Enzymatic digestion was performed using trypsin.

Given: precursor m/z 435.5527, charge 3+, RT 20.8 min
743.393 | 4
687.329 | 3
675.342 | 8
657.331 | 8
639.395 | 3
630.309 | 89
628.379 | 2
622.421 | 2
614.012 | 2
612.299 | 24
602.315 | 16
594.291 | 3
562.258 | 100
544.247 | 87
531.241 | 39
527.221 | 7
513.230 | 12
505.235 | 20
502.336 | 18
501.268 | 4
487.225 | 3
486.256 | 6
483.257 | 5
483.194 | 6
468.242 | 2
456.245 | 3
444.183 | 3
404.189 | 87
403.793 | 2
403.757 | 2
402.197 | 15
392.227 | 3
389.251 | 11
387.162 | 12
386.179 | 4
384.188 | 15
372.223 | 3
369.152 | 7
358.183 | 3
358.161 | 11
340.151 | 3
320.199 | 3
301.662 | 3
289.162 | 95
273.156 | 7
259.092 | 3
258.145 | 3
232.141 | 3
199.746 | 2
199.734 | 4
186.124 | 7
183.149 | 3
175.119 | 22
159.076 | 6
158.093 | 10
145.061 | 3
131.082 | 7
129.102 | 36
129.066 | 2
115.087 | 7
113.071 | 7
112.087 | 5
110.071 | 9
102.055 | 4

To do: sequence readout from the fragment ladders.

Since the precursor at m/z 435.5527 has charge 3+, its neutral mass is 1303.636 Da.

y series (read from the C-terminus; start 19.018, water plus a proton):
y1 175.119: +156.101 = R
y2 232.141: +57.022 = G
y3 289.162: +57.021 = G
y4 404.189: +115.027 = a mass that would fit D
y5 505.235: +101.046 = T
y6 562.258: +57.023 = G
y7 675.342: +113.084 = L/I
Subtracting the last y ion from MH+: 629.30 = residues left unassigned

Series: b; read from: N-terminus; start: a proton (1.007):
b2 145.061: +144.054 = maybe G + S; order not shown
b3 273.156: +128.095 = K
b4 402.197: +129.041 = E
b5 531.241: +129.044 = E
b6 630.309: +99.068 = V
b7 743.393: +113.084 = L/I

Result: (144.054 Da)KEEVLGT(115.027 Da)GGR, incomplete where a mass is shown. L is written for L/I.

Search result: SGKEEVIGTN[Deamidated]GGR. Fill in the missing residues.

- SG: calculated 144.053, observed 144.054
- N[Deamidated]: calculated 115.027, observed 115.027
Whole peptide: calculated 1303.637 Da, measured 1303.636.

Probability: 0.99
Labelled peaks:
102.055,immonium E
112.087,immonium R-NH3
131.082,internal GT-CO
145.061,b2
158.093,y1-NH3
159.076,internal GT
175.119,y1
186.124,internal GK
232.141,y2
258.145,internal KE
259.092,internal EE
273.156,b3
289.162,y3
340.151,internal EEV-H2O
358.161,internal EEV
384.188,b4-H2O
386.179,y4-H2O
387.162,y4-NH3
402.197,b4
404.189,y4
486.256,internal KEEV
487.225,y5-H2O
505.235,y5
513.230,b5-H2O
531.241,b5
544.247,y6-H2O
562.258,y6
602.315,a6
612.299,b6-H2O
630.309,b6
657.331,y7-H2O
675.342,y7
743.393,b7